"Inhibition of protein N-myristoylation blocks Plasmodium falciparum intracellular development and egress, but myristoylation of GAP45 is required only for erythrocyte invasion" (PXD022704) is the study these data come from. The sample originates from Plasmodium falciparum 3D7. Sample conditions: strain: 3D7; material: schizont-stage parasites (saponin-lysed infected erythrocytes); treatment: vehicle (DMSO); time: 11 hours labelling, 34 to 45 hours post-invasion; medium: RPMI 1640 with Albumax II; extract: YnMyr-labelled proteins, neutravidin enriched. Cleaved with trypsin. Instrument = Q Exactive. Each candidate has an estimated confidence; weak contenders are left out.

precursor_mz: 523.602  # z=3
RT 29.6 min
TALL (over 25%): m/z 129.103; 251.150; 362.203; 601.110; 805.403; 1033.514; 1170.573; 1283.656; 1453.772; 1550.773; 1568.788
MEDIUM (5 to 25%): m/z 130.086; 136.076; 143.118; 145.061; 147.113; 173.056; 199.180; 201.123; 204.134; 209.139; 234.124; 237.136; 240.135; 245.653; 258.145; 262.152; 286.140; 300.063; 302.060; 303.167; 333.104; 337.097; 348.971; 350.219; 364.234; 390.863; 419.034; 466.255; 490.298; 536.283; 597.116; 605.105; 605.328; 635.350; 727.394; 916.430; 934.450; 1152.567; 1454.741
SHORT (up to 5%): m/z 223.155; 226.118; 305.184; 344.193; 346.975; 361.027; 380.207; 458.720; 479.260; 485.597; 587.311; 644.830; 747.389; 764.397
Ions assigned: y_1 = 147.113 | y_2 = 204.134 | y_3 = 305.184 | y_4 = 362.203 | y_5 = 490.298 | y_5 2+ = 245.653 | y_6 = 605.328 | y_6 2+ = 303.167 | y_8 = 805.403 | y_9 = 934.450 | y_10 = 1033.514 | y_11 = 1170.573 | y_12 = 1283.656 | y_13 3+ = 466.255 | y_14 = 1453.772 | y_14 2+ = 727.394 | b_2 = 173.056 | b_3 = 286.140 | b_5 = 536.283 | b_6 = 635.350 | b_7 = 764.397 | y_1-H2O = 129.103 | y_1-NH3 = 130.086 | y_4-H2O = 344.193 | y_5-NH3 2+ = 237.136 | y_6-H2O = 587.311 | y_9-H2O = 916.430 | y_9-H2O 2+ = 458.720 | y_11-H2O = 1152.567 | a_2 = 145.061 | a_3 = 258.145 | precursor = 1568.788 | LH-CO internal = 223.155 | LH internal = 251.150 | LHV internal = 350.219 | ILH internal = 364.234 | LHVE internal = 479.260
Call: N[Deamidated]GILHVEAEDKGTGK (confidence 0.99)
Mods: deamidation on N1; Chemical formula: C66H109N19O25; Monoisotopic mass: 1567.7842 Da; Explained intensity: 72%; Bonds covered: 13 of 14; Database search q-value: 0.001; Observed mass: 1567.784 Da